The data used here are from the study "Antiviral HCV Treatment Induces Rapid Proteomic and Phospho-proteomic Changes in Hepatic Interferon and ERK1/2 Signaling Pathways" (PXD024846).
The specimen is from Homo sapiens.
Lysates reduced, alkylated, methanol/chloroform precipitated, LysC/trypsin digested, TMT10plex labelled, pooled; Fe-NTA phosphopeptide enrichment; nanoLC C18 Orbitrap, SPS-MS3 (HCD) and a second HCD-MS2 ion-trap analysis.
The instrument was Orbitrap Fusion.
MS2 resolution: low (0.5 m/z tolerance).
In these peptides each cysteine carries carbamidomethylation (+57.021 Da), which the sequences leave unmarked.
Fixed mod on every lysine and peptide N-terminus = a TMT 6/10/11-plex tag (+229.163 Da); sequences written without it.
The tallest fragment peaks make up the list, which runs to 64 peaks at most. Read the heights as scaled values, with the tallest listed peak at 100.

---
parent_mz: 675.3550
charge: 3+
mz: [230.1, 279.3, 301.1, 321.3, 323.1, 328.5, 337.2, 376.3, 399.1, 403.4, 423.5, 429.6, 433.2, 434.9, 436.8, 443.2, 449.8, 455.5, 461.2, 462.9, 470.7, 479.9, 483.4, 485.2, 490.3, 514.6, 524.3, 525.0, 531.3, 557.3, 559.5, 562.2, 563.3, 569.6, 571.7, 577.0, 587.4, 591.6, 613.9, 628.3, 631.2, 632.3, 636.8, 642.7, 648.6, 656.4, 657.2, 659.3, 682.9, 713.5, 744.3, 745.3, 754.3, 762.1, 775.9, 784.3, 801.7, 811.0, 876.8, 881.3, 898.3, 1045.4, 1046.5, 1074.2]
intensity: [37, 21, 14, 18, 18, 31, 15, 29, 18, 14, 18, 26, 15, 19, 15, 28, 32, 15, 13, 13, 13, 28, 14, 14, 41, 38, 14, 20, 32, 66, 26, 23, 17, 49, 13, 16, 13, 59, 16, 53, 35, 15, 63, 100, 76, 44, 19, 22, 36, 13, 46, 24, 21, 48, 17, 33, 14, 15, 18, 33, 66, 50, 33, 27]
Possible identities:
  NVNVQNFHIS[Phospho]WK (confidence 99%)
Molecular formula: C84[13C]8H141N22[15N]2O25P; Mass error: -0.7 ppm; Explained intensity: 48%; Stretches of unproven order: N1-V2, W11-K12
Interpreted peaks: precursor-H3PO4+++ = 642.7; b9++ = 648.6; b6+ = 898.3; b3+ = 557.3; b8++ = 591.6; b7+ = 1045.4; y4-H3PO4+ = 744.3; b4+ = 656.4; y5++ or y9+++ = 490.3; b10-H3PO4++ = 682.9; y3-H3PO4+ = 631.2; b7+ 13C = 1046.5; b5+ = 784.3; b6++ = 449.8; y1+ or y6+++ = 376.3; b2+ = 443.2; y4-H3PO4+ 13C = 745.3; y2+ = 562.2; b4+ 13C = 657.2; b11-H3PO4++ = 775.9; y3-H3PO4+ 13C = 632.3; y7-H3PO4++ = 571.7